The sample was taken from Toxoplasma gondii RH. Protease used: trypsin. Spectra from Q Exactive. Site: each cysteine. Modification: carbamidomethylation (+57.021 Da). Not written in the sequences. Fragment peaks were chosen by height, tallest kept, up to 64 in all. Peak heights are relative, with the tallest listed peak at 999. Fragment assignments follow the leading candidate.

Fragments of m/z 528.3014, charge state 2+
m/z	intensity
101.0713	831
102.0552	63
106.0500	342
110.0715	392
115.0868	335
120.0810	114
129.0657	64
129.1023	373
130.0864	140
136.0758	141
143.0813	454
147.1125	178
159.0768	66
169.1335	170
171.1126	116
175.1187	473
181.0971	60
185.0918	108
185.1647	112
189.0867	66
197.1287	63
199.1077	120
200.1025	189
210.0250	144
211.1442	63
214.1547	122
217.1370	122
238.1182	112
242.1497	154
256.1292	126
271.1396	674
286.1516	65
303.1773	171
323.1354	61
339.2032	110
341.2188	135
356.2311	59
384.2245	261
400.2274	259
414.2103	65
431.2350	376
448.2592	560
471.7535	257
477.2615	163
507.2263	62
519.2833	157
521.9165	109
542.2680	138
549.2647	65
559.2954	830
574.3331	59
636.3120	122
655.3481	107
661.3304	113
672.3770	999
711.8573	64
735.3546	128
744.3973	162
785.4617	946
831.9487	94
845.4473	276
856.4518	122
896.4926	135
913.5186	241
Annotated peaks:
m/z 175.12: y1
m/z 303.18: y2
m/z 431.24: y3
m/z 559.30: y4
m/z 672.38: y5
m/z 785.46: y6
m/z 913.52: y7
m/z 143.08: b2
m/z 271.14: b3
m/z 384.22: b4
m/z 286.15: y2-NH3
m/z 414.21: y3-NH3
m/z 542.27: y4-NH3
m/z 655.35: y5-NH3
m/z 896.49: y7-NH3
m/z 115.09: a2
m/z 356.23: a4
m/z 200.10: int(AQ)
m/z 214.15: int(QL-CO)
m/z 242.15: int(QL)
m/z 101.07: immonium Q
Peptide candidates:
1. AAQLLQQQR (confidence 99%)
Modified residues: none
Molecular formula: C44H78N16O14
Calculated mass: 1054.5883 Da
Precursor mass error: -0.1 ppm
Explained intensity: 55%
Bond coverage: 7 of 8
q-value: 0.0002
Species: Toxoplasma gondii